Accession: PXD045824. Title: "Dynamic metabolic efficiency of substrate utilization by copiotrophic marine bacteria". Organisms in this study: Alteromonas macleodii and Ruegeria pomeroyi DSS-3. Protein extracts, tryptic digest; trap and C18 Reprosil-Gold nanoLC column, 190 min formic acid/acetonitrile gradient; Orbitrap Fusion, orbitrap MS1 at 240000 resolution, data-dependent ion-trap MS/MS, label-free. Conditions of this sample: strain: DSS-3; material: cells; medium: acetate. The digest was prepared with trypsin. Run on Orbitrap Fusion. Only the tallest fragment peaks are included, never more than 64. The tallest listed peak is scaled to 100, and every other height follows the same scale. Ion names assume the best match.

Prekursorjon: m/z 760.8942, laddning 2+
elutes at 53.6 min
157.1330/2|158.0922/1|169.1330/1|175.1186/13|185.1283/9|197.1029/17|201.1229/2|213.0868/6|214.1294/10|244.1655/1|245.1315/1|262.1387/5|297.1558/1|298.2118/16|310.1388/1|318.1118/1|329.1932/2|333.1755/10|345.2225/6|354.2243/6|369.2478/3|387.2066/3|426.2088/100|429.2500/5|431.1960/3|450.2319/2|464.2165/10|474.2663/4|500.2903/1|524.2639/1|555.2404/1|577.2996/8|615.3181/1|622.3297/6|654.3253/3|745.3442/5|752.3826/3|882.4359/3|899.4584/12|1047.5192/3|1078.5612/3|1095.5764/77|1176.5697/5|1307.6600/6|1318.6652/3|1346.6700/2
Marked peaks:
m/z 158.0922: y1-NH3
m/z 175.1186: y1
m/z 197.1029: b2-NH3
m/z 213.0868: int PD
m/z 214.1294: b2
m/z 297.1558: int PAGA
m/z 310.1388: int PDP
m/z 345.2225: y3
m/z 426.2088: b4
m/z 450.2319: y9++
m/z 474.2663: y4
m/z 524.2639: b11++
m/z 555.2404: int PAGAEE
m/z 577.2996: int PDPVPA
m/z 622.3297: b6
m/z 654.3253: y13++
m/z 752.3826: p-NH3++
m/z 882.4359: y9-NH3
m/z 899.4584: y9
m/z 1047.5192: b11
m/z 1095.5764: y11
m/z 1176.5697: b12
m/z 1307.6600: y13
m/z 1318.6652: a14
m/z 1346.6700: b14
Likeliest peptide: GRPDPVPAGAEEVAR
ID confidence: 0.90
Molecular formula: C64H105N21O22
Monoisotopic mass: 1519.7743 Da
Mass error: -0.3 ppm
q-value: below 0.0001
Source protein: Oligopeptide/dipeptide uptake family ABC transporter, ATP-binding protein (yejF, Q5LMM9)
Position in protein: 260-274